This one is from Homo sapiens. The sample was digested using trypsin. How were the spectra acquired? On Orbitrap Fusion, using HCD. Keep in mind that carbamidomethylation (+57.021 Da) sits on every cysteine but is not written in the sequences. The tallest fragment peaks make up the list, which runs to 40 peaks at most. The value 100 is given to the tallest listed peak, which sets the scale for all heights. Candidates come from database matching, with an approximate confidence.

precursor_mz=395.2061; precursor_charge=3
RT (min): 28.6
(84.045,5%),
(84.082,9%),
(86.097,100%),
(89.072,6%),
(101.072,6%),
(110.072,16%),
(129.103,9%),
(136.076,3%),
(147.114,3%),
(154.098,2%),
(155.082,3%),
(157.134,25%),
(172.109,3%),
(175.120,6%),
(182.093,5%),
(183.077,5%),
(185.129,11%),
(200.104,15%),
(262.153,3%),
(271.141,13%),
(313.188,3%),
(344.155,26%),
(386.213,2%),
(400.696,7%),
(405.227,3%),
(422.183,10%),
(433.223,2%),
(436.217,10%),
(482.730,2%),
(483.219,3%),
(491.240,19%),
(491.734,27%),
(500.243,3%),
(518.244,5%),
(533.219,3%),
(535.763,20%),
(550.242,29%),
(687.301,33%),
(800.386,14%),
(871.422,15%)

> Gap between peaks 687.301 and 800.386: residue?
Between the peaks lies a gap of 113.085, matching leucine or isoleucine (L/I), for which the residue mass is 113.084.

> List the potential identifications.
LAQALHQCSR (confidence 99%)

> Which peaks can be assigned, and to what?
84.045  imm. Q-NH3
86.097  imm. L/I
101.072  imm. Q
110.072  imm. H
157.134  a2
172.109  int(AQ-CO)
175.120  y1
185.129  b2
200.104  int(AQ)
262.153  y2
271.141  int(AQA)
313.188  b3
344.155  y5 2+
400.696  y6 2+
422.183  y3
436.217  y7 2+
491.240  y8-H2O 2+
491.734  y8-NH3 2+
500.243  y8 2+
533.219  y4-NH3
535.763  y9 2+
550.242  y4
687.301  y5
800.386  y6
871.422  y7